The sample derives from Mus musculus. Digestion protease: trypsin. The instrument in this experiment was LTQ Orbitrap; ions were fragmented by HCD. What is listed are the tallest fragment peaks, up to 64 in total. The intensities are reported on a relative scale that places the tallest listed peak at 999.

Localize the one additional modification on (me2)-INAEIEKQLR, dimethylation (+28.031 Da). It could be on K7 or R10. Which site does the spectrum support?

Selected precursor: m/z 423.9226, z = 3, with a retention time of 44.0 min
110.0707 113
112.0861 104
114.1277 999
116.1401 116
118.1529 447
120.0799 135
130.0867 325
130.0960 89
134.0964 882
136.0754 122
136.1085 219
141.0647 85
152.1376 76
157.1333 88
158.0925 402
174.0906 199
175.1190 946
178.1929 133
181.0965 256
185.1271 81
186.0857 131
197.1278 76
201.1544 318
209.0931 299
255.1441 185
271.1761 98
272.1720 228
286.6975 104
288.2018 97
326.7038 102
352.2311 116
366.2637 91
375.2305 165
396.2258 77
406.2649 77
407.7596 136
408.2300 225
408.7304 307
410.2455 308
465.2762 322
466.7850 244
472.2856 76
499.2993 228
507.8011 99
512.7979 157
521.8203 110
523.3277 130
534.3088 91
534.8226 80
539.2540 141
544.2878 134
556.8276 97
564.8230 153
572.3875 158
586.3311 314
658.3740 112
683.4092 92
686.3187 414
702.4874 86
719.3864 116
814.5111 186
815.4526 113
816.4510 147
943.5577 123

Placement on K7 fits y1 at 175.1190 and y2 at 288.2018; placement on R10 does not. The modification lies on K7, hence (me2)-INAEIEK(me2)QLR.

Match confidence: 90%
Fragment ions: a1 = 114.1277, y1 = 175.1190, y1-17 = 158.0925, y6 = 814.5111, y4 = 572.3875, y9(2+) = 564.8230, y6(2+) = 407.7596, y7 = 943.5577, y4(2+) = 286.6975, Imm-R-17 = 112.0861, y8(2+) = 507.8011, y2-17 = 271.1761, y2 = 288.2018, y7(2+) = 472.2856